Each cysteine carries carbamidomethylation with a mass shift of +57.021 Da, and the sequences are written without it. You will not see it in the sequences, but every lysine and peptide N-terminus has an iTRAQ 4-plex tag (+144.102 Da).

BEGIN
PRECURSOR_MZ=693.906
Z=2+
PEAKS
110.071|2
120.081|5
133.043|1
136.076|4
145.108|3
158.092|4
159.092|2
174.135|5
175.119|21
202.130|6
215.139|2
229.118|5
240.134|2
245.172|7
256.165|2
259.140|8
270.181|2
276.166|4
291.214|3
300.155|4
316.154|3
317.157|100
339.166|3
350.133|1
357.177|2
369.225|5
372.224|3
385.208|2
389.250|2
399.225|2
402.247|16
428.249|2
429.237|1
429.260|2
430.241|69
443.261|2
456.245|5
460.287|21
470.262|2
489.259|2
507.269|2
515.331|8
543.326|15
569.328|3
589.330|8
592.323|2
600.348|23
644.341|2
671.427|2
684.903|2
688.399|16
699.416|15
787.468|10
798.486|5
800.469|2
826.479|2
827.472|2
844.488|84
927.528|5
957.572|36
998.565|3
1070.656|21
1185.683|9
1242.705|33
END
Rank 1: GDLIGVVEALTR, confident
Mods: only the fixed ones; Calculated mass: 1385.8000 Da; Matched intensity: 84%; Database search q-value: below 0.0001; From protein: Patatin-like phospholipase domain-containing protein 6 (Pnpla6, Q3TRM4); Precursor neutral mass: 1385.797 Da
Explained peaks: y1 +R 175.12; y2 +T 276.17; y3 +L 389.25; y4 +A 460.29; y5 +E 589.33; y6 +V 688.40; y7 +V 787.47; y8 +G 844.49; y9 +I 957.57; y10 +L 1070.66; y11 +D 1185.68; b1 +G 202.13; b2 +D 317.16; b3 +L 430.24; b4 +I 543.33; b5 +G 600.35; b6 +V 699.42; b7 +V 798.49; b8 +E 927.53; b9 +A 998.57; y1-NH3 158.09; y2-NH3 259.14; y3-NH3 372.22; y4-NH3 443.26; y8-H2O 826.48; a1 174.14; a3 402.25; a4 515.33; prec-H2O(2+) 684.90; internal-LT 215.14; internal-DL 229.12; internal-GVV 256.17; internal-IGV 270.18; internal-VEA 300.16; internal-GVVE 385.21; internal-DLIG 399.23; cleaved tag 145.11

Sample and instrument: The material is from Mus musculus. The proteins underwent trypsin digestion. What were the spectra measured on? Q Exactive.